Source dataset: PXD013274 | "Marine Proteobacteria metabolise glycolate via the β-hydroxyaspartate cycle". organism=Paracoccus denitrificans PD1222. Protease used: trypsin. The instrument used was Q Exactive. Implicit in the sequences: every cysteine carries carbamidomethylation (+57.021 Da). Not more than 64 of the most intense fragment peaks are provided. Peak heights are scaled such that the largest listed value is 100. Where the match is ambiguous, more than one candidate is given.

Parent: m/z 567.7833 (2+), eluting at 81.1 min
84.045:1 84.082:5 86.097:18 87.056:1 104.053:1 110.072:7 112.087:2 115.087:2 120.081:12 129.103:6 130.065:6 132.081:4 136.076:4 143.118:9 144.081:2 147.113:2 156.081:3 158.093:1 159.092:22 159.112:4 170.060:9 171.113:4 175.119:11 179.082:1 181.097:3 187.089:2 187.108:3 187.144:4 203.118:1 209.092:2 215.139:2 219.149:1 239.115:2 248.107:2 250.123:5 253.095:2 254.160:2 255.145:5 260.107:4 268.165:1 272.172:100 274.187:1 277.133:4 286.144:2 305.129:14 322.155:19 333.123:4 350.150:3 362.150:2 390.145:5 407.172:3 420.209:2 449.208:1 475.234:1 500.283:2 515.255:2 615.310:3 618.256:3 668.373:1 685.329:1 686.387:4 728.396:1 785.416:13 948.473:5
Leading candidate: WYGLDLDPR
Certainty: 99%
Lower-ranked matches: nothing close
PTMs: none | Molecular formula: C53H75N13O15 | Mass error: +1.3 ppm | Bond coverage: 7 of 8 | Protein match: Aminotransferase (Pden_1818, A1B321) | Precursor neutral mass: 1133.552 Da
Peak assignments: immonium L/I at 86.097 | immonium R-NH3 at 112.087 | immonium Y at 136.076 | internal-GL-CO at 143.118 | y1-NH3+ at 158.093 | immonium W at 159.092 | internal-GL at 171.113 | y1+ at 175.119 | y2-H2O+ at 254.160 | y2-NH3+ at 255.145 | y2+ at 272.172 | a2+ at 322.155 | b2+ at 350.150 | b3+ at 407.172 | y4+ at 500.283 | y5+ at 615.310 | y6+ at 728.396 | y7+ at 785.416 | y8+ at 948.473